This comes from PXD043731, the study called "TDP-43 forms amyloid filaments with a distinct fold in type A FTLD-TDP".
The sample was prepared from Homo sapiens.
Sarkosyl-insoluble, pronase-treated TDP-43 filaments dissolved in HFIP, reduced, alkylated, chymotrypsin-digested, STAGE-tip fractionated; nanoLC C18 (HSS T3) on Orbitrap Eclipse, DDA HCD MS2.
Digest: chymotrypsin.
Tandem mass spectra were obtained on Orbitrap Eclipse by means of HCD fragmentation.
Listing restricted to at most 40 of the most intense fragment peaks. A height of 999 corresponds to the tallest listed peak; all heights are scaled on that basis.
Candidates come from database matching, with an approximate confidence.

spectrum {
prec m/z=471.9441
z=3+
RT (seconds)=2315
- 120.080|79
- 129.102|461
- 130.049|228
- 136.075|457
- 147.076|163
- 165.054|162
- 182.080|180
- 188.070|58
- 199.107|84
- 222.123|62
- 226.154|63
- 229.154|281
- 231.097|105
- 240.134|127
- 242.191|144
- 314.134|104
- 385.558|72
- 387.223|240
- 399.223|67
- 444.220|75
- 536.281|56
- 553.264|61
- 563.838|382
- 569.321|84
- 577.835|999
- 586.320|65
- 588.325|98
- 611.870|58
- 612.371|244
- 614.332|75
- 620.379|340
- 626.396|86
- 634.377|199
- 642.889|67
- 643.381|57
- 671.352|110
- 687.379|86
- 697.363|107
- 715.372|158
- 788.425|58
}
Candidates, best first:
1) RKIIDSVRGELQ, 85%
PTMs: none
Formula: C60H108N20O19
Explained intensity: 28%
Bonds covered: 3 of 11
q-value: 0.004
Source protein: Cytoplasmic dynein 1 heavy chain 1 (DYNC1H1, Q14204)
Species: Homo sapiens
Neutral mass: 1412.810 Da
Specificity: one end was not made by the enzyme
Explained peaks: y1-NH3 = 130.049, y1 = 147.076, b10-NH3++ = 569.321, b10++ = 577.835, b5 = 626.396, b11++ = 634.377, y7 = 788.425